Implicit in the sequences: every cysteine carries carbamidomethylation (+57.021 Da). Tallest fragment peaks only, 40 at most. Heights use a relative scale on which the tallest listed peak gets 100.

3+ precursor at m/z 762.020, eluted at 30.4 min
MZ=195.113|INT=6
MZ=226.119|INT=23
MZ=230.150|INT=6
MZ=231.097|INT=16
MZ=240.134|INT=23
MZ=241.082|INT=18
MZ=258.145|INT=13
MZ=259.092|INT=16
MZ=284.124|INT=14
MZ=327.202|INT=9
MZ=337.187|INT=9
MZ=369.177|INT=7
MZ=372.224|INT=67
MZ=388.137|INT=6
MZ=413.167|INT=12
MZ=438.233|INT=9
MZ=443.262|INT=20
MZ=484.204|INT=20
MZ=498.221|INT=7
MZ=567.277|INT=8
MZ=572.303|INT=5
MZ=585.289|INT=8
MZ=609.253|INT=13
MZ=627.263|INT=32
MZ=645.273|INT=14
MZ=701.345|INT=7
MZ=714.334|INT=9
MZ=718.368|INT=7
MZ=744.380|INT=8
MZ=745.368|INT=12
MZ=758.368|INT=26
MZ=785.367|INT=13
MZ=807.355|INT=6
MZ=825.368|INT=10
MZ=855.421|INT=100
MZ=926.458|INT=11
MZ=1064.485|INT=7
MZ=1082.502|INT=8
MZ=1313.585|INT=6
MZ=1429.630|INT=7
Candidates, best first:
* EEEKEPTKEGEAPEEEAPQK [90%]
PTMs: none; Formula: C95H150N24O41; Theoretical neutral mass: 2283.0390 Da; Bonds covered: 8 of 19; From protein: Uncharacterized protein (g.23426, A0A1B6EKV8); Protein positions: 172-191; Precursor neutral mass: 2283.038 Da
Peaks accounted for:
372.224	y3+
627.263	b5-H2O+
443.262	y4+
241.082	b2-H2O+
231.097	a2+
259.092	b2+
645.273	b5+
258.145	y2-NH3+
825.368	b7-H2O+
327.202	internal PTK
1082.502	b9-H2O+
498.221	b4-H2O+
701.345	y6+
1313.585	y12+
388.137	b3+
572.303	y5+

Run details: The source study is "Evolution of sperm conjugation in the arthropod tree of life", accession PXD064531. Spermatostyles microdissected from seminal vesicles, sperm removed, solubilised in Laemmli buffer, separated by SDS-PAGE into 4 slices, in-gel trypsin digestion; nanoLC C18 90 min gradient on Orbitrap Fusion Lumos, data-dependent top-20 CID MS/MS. Digestion was done with trypsin. Instrument | Orbitrap Fusion Lumos.